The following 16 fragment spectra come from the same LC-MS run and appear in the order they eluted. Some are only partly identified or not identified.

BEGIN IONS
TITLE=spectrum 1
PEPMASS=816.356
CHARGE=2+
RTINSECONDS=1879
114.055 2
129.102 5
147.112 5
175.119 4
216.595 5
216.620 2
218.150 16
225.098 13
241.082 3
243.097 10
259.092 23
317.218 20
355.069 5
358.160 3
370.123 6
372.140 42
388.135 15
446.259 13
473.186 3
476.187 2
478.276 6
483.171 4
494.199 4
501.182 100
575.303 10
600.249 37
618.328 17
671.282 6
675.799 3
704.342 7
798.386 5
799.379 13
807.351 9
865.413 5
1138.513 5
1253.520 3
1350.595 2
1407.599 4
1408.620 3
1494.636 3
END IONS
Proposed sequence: HSGPN[+0.9840]SADSANDGFVR
Match probability: 98%
Not ruled out: nothing close
PTMs: deamidation on N5 | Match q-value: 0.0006
Marked peaks:
175.12 y1
478.28 y4
865.41 y8
1138.51 y11
1350.60 y13
675.80 y13^2
1407.60 y14
1494.64 y15
225.10 b2
494.20 b5
476.19 b5-H2O
807.35 prec-H2O^2

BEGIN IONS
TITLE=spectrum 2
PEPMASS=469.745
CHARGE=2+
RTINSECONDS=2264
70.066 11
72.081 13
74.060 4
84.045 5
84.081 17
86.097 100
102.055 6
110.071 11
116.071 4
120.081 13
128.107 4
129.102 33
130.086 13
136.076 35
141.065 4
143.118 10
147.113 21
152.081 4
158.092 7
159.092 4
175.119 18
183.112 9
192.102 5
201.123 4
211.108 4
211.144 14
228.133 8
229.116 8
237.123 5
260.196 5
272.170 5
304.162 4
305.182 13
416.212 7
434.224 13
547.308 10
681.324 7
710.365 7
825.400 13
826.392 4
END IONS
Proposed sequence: LN[+0.9840]YIEGTK
Match probability: 99%
Not ruled out: nothing close
PTMs: deamidation on N2 | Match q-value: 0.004
Marked peaks:
147.11 y1
305.18 y3
434.22 y4
547.31 y5
710.37 y6
825.40 y7
229.12 b2
129.10 y1-H2O
130.09 y1-NH3
416.21 y4-H2O
211.11 b2-H2O
201.12 a2
74.06 imm(T)
84.05 imm(E-H2O)
84.08 imm(K-NH3)
86.10 imm(L/I)
102.06 imm(E)
136.08 imm(Y)

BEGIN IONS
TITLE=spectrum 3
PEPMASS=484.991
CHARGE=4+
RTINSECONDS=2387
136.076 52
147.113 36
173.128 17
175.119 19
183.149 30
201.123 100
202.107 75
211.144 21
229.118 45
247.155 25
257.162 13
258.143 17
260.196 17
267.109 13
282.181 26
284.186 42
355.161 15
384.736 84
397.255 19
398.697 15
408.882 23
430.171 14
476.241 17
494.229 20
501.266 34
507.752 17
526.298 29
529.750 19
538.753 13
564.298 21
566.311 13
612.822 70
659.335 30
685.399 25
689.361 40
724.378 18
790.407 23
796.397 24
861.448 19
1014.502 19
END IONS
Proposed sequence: [+42.0106]-LHDKDPGEAAATYEHIK
Match probability: 35%
Not ruled out: nothing close
Marked peaks:
147.11 y1
260.20 y2
397.26 y3
526.30 y4
689.36 y5
790.41 y6
861.45 y7
538.75 b10^2
494.23 b9-H2O^2
529.75 b10-H2O^2
355.16 PGEA internal
430.17 YEH internal
136.08 imm(Y)

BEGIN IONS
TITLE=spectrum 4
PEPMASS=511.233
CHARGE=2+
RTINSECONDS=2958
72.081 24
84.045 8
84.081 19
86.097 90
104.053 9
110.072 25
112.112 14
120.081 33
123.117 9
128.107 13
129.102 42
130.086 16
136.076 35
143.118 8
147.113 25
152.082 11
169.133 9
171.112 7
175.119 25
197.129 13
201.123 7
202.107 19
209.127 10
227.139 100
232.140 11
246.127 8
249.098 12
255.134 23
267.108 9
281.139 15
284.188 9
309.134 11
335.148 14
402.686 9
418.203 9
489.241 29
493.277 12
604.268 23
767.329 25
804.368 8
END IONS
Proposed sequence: [+26.0157]-DLYDAGEGR
Match probability: 85%
Not ruled out: nothing close
PTMs: an acetaldehyde adduct on the N-terminus | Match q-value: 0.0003
Marked peaks:
175.12 y1
232.14 y2
489.24 y5
767.33 y7
255.13 b2
227.14 a2
84.05 imm(E-H2O)
86.10 imm(L/I)
136.08 imm(Y)

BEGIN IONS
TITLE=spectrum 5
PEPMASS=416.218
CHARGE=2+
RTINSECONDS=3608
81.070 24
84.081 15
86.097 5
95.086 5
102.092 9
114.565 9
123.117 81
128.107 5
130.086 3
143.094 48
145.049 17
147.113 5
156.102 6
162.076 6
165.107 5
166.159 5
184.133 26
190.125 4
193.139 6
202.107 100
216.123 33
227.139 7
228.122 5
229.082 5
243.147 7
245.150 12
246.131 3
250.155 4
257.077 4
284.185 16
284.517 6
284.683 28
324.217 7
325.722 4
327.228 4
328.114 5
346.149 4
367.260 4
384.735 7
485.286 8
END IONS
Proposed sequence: not identified

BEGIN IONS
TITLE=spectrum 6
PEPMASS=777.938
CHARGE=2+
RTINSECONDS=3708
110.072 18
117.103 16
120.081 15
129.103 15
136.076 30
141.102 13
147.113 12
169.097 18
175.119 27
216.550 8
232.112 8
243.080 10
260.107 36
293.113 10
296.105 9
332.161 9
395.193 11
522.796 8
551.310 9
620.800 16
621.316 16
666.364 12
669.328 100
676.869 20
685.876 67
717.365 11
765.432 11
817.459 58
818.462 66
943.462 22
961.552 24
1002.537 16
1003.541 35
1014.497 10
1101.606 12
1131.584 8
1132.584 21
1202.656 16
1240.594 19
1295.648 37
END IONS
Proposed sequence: LAPATGT[-18.0106]PVVGGLTYR
Match probability: 90%
Not ruled out: nothing close
PTMs: dehydration on T7 | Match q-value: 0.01
Marked peaks:
175.12 y1
666.36 y6
765.43 y7
961.55 y9
522.80 y10^2
1101.61 y11
551.31 y11^2
1202.66 y12
685.88 y14^2
676.87 y14-H2O^2
136.08 imm(Y)

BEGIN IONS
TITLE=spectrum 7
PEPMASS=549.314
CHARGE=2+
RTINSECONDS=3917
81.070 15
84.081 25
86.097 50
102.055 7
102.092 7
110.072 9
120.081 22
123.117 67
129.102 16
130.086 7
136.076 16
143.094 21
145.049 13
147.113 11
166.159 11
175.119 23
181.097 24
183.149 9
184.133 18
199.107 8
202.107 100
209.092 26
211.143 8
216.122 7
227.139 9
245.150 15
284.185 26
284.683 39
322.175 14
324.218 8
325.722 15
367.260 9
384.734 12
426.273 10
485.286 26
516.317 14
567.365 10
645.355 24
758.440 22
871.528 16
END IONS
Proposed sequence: [+42.0106]-SPLLEIVER
Match probability: 85%
Not ruled out: nothing close
PTMs: acetylation on the N-terminus | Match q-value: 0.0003
Marked peaks:
175.12 y1
516.32 y4
645.36 y5
758.44 y6
871.53 y7
209.09 b2-H2O
322.18 b3-H2O
102.06 a1
199.11 a2
86.10 imm(L/I)

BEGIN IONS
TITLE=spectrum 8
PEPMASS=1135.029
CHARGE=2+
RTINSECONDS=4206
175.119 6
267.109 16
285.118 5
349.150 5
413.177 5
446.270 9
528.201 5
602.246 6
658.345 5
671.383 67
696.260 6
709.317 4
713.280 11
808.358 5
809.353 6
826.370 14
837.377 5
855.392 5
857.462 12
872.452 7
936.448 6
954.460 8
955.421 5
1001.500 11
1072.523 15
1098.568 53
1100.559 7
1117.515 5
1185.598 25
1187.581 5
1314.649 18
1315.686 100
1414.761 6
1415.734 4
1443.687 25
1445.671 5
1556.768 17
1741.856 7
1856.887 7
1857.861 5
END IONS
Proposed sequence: [+42.0106]-NQQDGQLEESPGSWPGAGTIR
Match probability: 75%
Not ruled out: nothing close
Marked peaks:
175.12 y1
446.27 y4
671.38 y7
857.46 y8
1001.50 y10
1098.57 y11
1185.60 y12
1314.65 y13
1443.69 y14
1556.77 y15
1741.86 y17
1856.89 y18
285.12 b2
413.18 b3
528.20 b4
713.28 b6
826.37 b7
955.42 b8
267.11 b2-H2O
696.26 b6-NH3
808.36 b7-H2O
809.35 b7-NH3

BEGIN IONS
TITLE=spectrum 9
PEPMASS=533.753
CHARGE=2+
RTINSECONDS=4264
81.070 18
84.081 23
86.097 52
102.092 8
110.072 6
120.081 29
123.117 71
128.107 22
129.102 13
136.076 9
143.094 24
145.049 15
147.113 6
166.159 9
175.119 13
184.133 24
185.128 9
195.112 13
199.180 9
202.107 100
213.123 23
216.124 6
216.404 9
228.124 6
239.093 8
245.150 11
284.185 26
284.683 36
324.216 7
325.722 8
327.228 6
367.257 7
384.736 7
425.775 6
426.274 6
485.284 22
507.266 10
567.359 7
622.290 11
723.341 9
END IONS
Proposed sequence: [+42.0106]-LGMTDAFGGR
Match probability: 65%
Not ruled out: nothing close
Marked peaks:
175.12 y1
507.27 y5
622.29 y6
723.34 y7
213.12 b2
195.11 b2-H2O
128.11 a1
185.13 a2
86.10 imm(L/I)
120.08 imm(F)

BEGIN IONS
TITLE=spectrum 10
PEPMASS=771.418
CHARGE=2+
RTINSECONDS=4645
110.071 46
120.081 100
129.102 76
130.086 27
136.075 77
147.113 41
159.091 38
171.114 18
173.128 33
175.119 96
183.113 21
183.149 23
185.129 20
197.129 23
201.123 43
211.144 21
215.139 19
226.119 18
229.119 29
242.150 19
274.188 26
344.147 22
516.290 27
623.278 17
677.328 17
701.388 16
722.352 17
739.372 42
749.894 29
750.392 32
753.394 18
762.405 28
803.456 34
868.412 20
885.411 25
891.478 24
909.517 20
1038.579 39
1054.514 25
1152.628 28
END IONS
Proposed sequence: not identified

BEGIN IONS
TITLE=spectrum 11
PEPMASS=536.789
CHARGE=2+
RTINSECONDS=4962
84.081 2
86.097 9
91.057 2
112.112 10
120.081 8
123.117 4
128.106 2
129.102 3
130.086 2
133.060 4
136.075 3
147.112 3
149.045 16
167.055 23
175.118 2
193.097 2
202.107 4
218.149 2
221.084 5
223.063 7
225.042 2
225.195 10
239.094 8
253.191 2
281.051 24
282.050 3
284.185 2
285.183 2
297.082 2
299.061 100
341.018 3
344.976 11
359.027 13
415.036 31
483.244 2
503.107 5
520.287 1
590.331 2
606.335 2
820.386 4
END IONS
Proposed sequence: [+26.0157]-ILDDIC[+57.0215]VAK
Match probability: 40%
Not ruled out: nothing close
Marked peaks:
147.11 y1
218.15 y2
590.33 y5
820.39 y7
253.19 b2
483.24 b4
129.10 y1-H2O
130.09 y1-NH3
112.11 a1
225.20 a2
84.08 imm(K-NH3)
86.10 imm(L/I)

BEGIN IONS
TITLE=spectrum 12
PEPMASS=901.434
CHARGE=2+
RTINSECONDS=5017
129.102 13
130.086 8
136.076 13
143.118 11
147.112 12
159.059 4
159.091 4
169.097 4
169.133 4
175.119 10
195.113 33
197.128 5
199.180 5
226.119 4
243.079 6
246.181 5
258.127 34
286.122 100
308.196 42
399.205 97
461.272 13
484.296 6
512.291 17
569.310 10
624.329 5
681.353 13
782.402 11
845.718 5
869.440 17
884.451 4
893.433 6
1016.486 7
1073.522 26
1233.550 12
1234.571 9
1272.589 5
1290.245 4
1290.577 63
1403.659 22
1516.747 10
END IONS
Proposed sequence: [+26.0157]-VC[+57.0215]LIGC[+57.0215]GFSTGYGSAVK
Match probability: 85%
Not ruled out: nothing close
PTMs: an acetaldehyde adduct on the N-terminus, carbamidomethylation on C2 and carbamidomethylation on C6 | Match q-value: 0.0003
Marked peaks:
147.11 y1
246.18 y2
461.27 y5
624.33 y6
681.35 y7
782.40 y8
869.44 y9
1016.49 y10
1073.52 y11
1233.55 y12
1290.58 y13
1403.66 y14
1516.75 y15
286.12 b2
399.21 b3
512.29 b4
569.31 b5
129.10 y1-H2O
130.09 y1-NH3
258.13 a2
484.30 a4
136.08 imm(Y)

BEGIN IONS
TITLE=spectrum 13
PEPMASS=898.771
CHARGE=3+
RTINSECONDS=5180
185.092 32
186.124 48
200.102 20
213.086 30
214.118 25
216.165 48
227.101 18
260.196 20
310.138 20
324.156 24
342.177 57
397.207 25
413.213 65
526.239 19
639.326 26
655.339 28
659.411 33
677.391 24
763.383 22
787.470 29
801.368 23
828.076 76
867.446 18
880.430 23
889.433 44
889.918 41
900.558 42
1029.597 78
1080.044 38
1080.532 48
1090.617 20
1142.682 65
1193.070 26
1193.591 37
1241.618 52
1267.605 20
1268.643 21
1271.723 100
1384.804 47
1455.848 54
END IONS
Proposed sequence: DPPPEPVEC[+57.0215]PEEDIADKVIFLER
Match probability: 60%
Not ruled out: nothing close
Marked peaks:
677.39 y5
1090.62 y9
1080.04 y18^2
1193.07 y20^2
1241.62 y21^2
828.08 y21^3
213.09 b2
310.14 b3
185.09 a2

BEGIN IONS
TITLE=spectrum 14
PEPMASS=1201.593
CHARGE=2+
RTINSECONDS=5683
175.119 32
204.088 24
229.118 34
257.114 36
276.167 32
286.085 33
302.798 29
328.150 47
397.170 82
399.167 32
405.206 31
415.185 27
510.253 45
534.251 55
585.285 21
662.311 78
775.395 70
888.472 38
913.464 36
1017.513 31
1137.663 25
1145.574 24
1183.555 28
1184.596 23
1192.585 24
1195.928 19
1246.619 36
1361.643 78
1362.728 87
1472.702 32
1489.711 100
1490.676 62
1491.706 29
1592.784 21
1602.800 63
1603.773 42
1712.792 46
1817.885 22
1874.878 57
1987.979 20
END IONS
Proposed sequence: [+42.0106]-DVASLGSQLQDTQELLQEETR
Match probability: 80%
Not ruled out: nothing close
Marked peaks:
175.12 y1
276.17 y2
405.21 y3
534.25 y4
662.31 y5
775.40 y6
888.47 y7
1017.51 y8
1145.57 y9
1246.62 y10
1361.64 y11
1489.71 y12
1602.80 y13
1817.89 y15
1874.88 y16
1987.98 y17
257.11 b2
328.15 b3
415.19 b4
585.29 b6
913.46 b9
1472.70 y12-NH3
397.17 b4-H2O
510.25 b5-H2O
229.12 a2
1192.59 prec-H2O^2

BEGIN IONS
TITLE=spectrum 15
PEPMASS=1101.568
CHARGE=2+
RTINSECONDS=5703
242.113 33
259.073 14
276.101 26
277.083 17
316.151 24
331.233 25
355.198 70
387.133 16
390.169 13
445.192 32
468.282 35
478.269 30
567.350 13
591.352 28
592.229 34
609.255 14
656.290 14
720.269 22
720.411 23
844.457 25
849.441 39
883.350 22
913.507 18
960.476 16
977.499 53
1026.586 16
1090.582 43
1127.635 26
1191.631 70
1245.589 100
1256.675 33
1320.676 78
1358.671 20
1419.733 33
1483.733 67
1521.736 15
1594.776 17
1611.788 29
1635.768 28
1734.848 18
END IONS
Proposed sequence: [+26.0157]-TNLIVNYLPQNMTQEELR
Match probability: 40%
Not ruled out: nothing close
Marked peaks:
1245.59 y10
1358.67 y11
1521.74 y12
1635.77 y13
1734.85 y14
242.11 b2
355.20 b3
468.28 b4
567.35 b5
844.46 b7

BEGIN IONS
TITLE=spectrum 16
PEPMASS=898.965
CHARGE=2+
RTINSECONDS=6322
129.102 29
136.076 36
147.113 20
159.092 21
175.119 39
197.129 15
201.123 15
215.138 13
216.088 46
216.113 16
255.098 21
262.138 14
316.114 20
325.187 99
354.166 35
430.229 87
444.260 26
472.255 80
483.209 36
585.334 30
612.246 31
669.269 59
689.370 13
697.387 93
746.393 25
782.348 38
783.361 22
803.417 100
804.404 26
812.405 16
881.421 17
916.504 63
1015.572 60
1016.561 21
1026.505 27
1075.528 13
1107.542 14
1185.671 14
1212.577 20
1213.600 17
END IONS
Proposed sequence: [+26.0157]-LGQFLWDVDPGLPADK
Match probability: 90%
Not ruled out: nothing close
PTMs: an acetaldehyde adduct on the N-terminus | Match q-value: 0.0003
Marked peaks:
147.11 y1
262.14 y2
430.23 y4
697.39 y7
812.41 y8
1026.51 y10
1212.58 y11
197.13 b2
325.19 b3
472.26 b4
585.33 b5
129.10 y1-H2O
444.26 a4
159.09 imm(W)

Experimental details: The specimen is from Mus musculus. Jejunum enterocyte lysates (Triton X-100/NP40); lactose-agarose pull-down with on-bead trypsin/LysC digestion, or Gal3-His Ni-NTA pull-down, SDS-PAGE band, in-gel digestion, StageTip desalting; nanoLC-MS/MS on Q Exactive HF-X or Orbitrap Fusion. The sample: strain: C57BL/6; material: jejunum enterocytes. Enzymatic digestion was performed using trypsin. Precursors were fragmented using HCD.